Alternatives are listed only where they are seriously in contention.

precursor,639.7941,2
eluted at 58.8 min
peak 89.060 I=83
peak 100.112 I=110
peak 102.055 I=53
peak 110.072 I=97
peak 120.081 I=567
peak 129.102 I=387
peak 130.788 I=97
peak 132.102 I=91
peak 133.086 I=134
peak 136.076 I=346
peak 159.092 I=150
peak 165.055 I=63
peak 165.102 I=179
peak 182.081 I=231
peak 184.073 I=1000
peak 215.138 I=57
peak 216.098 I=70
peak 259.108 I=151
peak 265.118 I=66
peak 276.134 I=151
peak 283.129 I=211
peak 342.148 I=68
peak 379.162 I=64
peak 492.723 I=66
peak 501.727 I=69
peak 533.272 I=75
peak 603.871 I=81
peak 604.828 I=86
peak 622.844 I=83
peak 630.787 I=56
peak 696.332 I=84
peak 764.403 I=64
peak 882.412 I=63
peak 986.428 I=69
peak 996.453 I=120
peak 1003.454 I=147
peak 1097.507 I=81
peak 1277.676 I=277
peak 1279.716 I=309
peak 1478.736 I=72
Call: FQKEYWNTY, secure, 99%
Modifications: none
Molecular formula: C62H79N13O17
Matched intensity: 44%
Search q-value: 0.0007
Protein match: Zinc finger protein 75D (ZNF75D, P51815)
Position in protein: 172-180
Order taken from the database: F1-Q2, K3-E4
Annotated peaks:
182.081 → y1+
283.129 → y2+
1003.454 → y7+
276.134 → b2+
533.272 → b4+
696.332 → b5+
882.412 → b6+
996.453 → b7+
1097.507 → b8+
265.118 → y2-H2O+
379.162 → y3-H2O+
986.428 → y7-NH3+
259.108 → b2-NH3+
630.787 → precursor-H2O++
216.098 → NT internal
102.055 → imm E
120.081 → imm F
136.076 → imm Y
159.092 → imm W

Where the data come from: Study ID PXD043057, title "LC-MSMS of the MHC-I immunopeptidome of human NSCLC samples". The sample under study is from Homo sapiens. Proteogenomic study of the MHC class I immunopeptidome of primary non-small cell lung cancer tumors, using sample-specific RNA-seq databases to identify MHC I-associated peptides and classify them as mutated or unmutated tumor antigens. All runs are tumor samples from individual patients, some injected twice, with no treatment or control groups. The sample: material: lung tumor tissue; clinical group: non-small cell lung carcinoma; extract: MHC class I immunoprecipitation (W6/32), eluted peptides. The peptides under study were measured in the absence of a protease digestion step. Spectra were acquired on orbitrap.